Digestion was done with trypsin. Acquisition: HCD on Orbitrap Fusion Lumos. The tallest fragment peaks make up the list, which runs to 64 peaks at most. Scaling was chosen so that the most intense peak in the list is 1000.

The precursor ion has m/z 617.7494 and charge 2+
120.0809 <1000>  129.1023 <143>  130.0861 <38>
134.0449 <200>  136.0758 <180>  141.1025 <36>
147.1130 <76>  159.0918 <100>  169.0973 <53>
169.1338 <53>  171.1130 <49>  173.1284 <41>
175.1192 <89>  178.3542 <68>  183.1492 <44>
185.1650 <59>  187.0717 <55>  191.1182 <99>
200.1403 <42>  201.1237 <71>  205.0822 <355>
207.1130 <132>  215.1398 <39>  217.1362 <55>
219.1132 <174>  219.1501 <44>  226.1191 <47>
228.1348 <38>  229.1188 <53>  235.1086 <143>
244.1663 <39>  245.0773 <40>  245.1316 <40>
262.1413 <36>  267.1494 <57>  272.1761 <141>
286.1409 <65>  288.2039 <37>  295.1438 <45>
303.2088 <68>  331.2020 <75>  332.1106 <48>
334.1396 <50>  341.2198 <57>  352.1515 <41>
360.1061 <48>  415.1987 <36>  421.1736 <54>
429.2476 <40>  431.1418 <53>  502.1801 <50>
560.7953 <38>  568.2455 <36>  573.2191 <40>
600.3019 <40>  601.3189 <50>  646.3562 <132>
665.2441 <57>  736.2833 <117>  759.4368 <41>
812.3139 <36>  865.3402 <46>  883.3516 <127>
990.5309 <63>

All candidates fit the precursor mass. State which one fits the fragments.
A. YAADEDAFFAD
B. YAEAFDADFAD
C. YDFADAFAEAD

Answer: A, YAADEDAFFAD.

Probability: 0.99
Annotation: 120.0809 is imm F, 205.0822 is y2, 134.0449 is y1, 136.0758 is imm Y, 219.1132 is int(AF), 235.1086 is b2, 207.1130 is a2, 883.3516 is b8, 736.2833 is b7, 191.1182 is int(AF-CO), 267.1494 is int(FF-CO), 665.2441 is b6, 187.0717 is y2-H2O, 421.1736 is b4, 431.1418 is int(ADED), 334.1396 is y3-H2O, 360.1061 is int(DED), 865.3402 is b8-H2O, 295.1438 is int(FF), 352.1515 is y3, 245.0773 is int(DE)